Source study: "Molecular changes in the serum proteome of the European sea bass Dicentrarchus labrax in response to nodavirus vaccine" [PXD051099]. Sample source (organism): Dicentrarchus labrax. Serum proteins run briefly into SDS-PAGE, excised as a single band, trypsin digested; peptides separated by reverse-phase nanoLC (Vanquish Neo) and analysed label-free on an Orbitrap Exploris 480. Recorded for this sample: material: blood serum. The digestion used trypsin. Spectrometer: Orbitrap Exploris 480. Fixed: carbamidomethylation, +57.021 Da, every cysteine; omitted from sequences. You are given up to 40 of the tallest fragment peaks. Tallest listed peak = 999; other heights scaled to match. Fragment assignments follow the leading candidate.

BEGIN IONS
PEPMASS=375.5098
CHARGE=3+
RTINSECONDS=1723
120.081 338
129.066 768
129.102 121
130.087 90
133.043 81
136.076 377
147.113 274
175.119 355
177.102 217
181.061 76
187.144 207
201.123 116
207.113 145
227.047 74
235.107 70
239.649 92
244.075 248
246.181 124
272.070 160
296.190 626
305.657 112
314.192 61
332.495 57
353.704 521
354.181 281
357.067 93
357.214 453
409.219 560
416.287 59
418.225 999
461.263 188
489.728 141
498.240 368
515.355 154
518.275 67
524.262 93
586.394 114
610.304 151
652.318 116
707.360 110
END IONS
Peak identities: y6^2 at 418.225, y4^2 at 296.190, y6-H2O^2 at 409.219, y5^2 at 353.704, y7^2 at 498.240, y1 at 175.119, imm(F) at 120.081, y3-NH3 at 461.263, b2-H2O at 272.070, y7-NH3^2 at 489.728, y3^2 at 239.649, imm(C(cam)) at 133.043, y2-NH3 at 314.192, y7^3 at 332.495
Interpretation: ECEDIFRR
ID confidence: confident
Mods: only the fixed ones
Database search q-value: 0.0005
Source protein: Fibrinogen beta chain (fgb, A0A8C4DSN1)
Location: 243-250
Protein's organism: Dicentrarchus labrax